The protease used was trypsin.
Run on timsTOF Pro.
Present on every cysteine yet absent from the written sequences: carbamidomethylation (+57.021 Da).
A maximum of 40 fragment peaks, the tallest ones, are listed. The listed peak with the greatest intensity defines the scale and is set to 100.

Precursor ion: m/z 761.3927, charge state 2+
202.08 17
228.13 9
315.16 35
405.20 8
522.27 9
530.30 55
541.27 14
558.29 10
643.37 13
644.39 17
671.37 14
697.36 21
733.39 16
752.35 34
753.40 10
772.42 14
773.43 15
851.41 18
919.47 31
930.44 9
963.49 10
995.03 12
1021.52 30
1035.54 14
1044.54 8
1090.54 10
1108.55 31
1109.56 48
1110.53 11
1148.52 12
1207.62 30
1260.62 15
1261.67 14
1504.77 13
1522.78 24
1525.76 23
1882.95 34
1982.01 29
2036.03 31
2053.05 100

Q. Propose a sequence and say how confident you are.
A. SNLVSGLVM(ox)SIEEK
Probability correct: 0.99

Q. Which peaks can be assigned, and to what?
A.
| m/z | ion |
|---|---|
| 405.20 | y3 +EEK |
| 752.35 | y6 +M(ox)SI |
| 851.41 | y7 +V |
| 1021.52 | y9 +GL |
| 1108.55 | y10 +S |
| 1207.62 | y11 +V |
| 202.08 | b2 +SN |
| 315.16 | b3 +L |
| 558.29 | b6 +VSG |
| 671.37 | b7 +L |
| 1090.54 | y10-H2O |
| 541.27 | b6-NH3 |
| 753.40 | b8-NH3 |

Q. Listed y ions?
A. y3, y6, y7, y9, y10 and y11.

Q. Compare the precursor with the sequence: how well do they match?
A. The error is -3.1 ppm, given a calculated m/z of 761.3951.

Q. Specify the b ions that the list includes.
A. b2, b3, b6 and b7.